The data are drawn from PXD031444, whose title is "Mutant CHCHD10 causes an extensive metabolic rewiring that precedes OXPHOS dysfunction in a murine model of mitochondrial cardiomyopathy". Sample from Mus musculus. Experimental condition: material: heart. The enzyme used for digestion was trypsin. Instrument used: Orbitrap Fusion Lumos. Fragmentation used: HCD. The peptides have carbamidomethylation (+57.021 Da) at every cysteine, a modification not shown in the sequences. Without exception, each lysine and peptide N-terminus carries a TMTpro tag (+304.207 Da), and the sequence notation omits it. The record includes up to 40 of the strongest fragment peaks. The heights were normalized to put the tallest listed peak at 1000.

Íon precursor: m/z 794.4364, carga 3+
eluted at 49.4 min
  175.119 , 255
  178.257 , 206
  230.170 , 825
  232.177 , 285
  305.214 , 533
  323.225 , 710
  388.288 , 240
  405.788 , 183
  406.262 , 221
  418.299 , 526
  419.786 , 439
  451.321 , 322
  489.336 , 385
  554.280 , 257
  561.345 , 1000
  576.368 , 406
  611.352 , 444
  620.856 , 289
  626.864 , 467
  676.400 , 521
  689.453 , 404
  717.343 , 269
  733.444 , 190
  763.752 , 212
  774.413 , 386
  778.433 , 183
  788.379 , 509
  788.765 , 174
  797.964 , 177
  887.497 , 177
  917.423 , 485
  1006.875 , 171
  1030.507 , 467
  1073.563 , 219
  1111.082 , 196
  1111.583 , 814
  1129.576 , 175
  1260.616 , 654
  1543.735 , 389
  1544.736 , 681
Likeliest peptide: TKPADMVIEAYGHGQR
Confidence in the match: 99%
PTMs: only the fixed ones | Calculated mass: 2380.2818 Da | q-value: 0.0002 | Source protein: Pyridoxal phosphate homeostasis protein (Plpbp, Q9Z2Y8) | Location: 48-63 | Protein's organism: Mus musculus | Residues the ladder does not order: P3-D5, G12-Q15
Peak identities: y1 at 175.12; y5 at 554.28; y6 at 717.34; y7 at 788.38; y8 at 917.42; y9 at 1030.51; y10 at 1129.58; y11 at 1260.62; y14 at 1543.74; b1 at 406.26; b2 2+ at 419.79; b5 2+ at 561.35; b6 2+ at 626.86; b7 2+ at 676.40; precursor-NH3 3+ at 788.77; intact tag at 305.21; y14 M+1 at 1544.74